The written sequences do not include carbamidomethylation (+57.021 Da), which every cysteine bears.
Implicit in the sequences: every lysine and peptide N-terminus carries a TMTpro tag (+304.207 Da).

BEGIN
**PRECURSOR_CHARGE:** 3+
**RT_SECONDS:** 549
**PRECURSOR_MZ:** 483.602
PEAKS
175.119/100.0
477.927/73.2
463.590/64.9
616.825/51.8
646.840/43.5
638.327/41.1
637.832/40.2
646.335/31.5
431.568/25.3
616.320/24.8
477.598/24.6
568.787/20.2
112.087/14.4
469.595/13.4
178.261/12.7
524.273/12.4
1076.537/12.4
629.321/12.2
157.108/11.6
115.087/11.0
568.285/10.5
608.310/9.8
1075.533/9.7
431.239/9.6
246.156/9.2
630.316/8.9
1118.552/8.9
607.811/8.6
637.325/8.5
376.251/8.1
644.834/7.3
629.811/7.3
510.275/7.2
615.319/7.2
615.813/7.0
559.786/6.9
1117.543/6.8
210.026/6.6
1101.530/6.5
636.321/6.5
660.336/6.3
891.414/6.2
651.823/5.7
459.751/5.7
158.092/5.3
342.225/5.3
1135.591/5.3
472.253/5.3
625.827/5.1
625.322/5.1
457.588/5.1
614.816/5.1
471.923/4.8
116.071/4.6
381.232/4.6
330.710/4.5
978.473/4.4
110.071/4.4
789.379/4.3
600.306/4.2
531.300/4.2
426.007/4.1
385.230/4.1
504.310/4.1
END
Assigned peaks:
  112.087 imm. R-NH3
  157.108 y1-H2O
  158.092 y1-NH3
  175.119 y1
  330.710 b3²⁺
  376.251 b1
  385.230 y3-NH3
  459.751 b5²⁺
  477.598 precursor-H2O³⁺
  477.927 precursor-NH3³⁺
  504.310 b2
  524.273 b6²⁺
  531.300 y4
  559.786 b7²⁺
  660.336 y5
  789.379 y6
Call: AQREEEARR
Match confidence: 99%
PTMs: only the fixed ones
Chemical formula: C52[13C]7H102N20[15N]2O20
Matched intensity: 31%
Protein: Hsc70-interacting protein (St13, Q99L47)
Position in protein: 263-271
Species: Mus musculus
Precursor neutral mass: 1447.784 Da

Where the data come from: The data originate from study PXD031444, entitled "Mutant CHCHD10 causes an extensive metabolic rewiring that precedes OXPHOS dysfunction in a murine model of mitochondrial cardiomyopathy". The biological material was derived from Mus musculus. Sample details: material: heart. The proteins were cleaved with trypsin. Data were collected with HCD fragmentation on Orbitrap Fusion Lumos.